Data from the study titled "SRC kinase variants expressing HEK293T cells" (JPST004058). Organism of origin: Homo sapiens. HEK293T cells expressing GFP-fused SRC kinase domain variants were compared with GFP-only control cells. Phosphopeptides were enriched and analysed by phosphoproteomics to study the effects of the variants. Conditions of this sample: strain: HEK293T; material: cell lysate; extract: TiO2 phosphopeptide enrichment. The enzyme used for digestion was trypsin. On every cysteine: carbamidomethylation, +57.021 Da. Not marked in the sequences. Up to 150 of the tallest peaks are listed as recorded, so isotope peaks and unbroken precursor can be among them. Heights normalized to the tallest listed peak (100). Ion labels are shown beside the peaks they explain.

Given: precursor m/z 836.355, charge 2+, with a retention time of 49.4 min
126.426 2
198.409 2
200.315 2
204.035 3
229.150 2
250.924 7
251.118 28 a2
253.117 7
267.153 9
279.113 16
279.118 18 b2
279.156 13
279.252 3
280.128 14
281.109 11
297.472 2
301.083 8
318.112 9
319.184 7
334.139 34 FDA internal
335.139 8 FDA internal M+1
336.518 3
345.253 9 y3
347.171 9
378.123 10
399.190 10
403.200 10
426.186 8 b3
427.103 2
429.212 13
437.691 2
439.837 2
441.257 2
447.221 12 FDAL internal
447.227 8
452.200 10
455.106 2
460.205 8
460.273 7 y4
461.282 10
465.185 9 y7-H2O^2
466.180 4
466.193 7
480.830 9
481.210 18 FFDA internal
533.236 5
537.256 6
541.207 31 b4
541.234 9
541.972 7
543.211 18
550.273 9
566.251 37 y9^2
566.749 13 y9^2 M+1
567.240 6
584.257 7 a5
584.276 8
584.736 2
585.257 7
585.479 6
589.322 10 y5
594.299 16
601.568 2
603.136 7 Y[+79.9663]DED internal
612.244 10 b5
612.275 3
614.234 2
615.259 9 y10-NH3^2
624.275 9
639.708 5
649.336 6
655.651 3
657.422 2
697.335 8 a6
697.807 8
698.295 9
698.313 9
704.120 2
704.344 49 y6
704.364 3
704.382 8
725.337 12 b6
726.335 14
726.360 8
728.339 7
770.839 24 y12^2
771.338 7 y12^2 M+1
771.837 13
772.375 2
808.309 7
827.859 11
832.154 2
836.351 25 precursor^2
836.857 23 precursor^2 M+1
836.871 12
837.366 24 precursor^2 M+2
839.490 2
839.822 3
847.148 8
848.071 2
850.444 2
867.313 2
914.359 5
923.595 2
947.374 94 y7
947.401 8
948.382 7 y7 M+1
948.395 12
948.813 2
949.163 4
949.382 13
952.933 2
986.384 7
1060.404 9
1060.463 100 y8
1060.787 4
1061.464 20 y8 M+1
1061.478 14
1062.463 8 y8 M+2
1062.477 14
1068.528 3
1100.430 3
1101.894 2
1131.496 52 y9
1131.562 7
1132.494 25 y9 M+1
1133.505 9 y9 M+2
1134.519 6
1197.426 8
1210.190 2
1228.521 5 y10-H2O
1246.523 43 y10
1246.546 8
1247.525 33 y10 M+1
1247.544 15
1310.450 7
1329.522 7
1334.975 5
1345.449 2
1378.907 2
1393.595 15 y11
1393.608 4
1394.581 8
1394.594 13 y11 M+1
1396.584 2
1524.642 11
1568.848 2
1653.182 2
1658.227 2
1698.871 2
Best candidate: MFFDALY[+79.9663]DEDVVK
Match confidence: confident, 99%
Elemental formula: C74H107N14O26PS
Cleavages seen: 10 of 12
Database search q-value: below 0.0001
Protein's organism: Homo sapiens
Measured neutral mass: 1670.695 Da